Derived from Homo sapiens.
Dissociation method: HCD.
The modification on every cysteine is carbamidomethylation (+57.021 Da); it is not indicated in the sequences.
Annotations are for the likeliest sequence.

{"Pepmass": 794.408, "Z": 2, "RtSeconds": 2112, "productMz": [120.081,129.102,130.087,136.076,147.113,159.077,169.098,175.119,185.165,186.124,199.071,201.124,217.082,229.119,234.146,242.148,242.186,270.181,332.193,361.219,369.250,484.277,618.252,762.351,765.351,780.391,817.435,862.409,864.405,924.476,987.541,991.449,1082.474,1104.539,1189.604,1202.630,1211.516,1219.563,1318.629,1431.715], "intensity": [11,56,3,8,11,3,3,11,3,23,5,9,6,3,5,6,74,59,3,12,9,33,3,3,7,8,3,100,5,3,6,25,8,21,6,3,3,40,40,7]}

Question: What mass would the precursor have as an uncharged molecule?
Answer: 1586.801 Da [(m/z − 1.00728) × 2].

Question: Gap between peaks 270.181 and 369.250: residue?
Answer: The two peaks differ by 99.069; this matches valine (V), residue mass 99.068.

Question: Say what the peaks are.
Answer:
- y(1), 175.119
- y(3), 361.219
- y(7), 765.351
- y(8), 862.409
- y(9), 991.449
- y(10), 1104.539
- y(11), 1219.563
- y(12), 1318.629
- y(13), 1431.715
- b(2), 270.181
- b(3), 369.250
- b(4), 484.277
- a(1), 129.102
- a(2), 242.186
- GT internal, 159.077
- DL-CO internal, 201.124
- DL internal, 229.119

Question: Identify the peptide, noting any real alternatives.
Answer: {"[Carbamyl]-ILVDLEPGTMDSVR": "99%"}

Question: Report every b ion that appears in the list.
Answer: b2, b3 and b4.

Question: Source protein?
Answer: Tubulin beta-3 chain (TUBB3, Q13509), residues 64 to 77 (other genes whose proteins hold it: 3).

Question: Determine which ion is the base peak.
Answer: The ion at m/z 862.409 is y(8), corresponding to the last 8 residues (PGTMDSVR), charge 1+.